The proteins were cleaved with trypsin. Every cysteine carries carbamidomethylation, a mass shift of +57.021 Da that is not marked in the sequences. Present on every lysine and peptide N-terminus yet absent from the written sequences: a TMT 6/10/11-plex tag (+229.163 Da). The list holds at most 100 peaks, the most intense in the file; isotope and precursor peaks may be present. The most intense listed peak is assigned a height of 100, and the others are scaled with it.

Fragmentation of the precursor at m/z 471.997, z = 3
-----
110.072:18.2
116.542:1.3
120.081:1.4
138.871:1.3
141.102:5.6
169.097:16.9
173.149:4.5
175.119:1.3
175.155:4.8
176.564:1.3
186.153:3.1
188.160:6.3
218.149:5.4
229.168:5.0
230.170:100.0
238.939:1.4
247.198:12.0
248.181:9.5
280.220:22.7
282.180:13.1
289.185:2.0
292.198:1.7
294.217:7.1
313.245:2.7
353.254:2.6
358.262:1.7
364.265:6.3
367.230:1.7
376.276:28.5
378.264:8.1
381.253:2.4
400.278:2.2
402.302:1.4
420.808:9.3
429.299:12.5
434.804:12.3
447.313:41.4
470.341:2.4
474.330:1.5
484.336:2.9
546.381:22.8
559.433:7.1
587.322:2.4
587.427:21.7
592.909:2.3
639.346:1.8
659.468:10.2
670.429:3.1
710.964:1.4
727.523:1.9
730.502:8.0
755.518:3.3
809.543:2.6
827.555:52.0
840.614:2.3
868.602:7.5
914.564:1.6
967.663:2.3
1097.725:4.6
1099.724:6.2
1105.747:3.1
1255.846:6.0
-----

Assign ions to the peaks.
230.170 [whole tag], 827.555 [y6], 447.313 [y2], 376.276 [y1], 546.381 [y3], 587.427 [b1], 169.097 [internal PA], 282.180 [internal PAL], 429.299 [y2-H2O], 434.804 [b4++], 659.468 [y4], 378.264 [b3++], 730.502 [y5], 868.602 [b4], 559.433 [a1], 294.217 [b1++], 141.102 [internal PA-CO], 755.518 [b3], 484.336 [b5++], 967.663 [b5], 727.523 [a3], 358.262 [y1-H2O]

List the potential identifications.
1. KPALVAK | near certain, 99%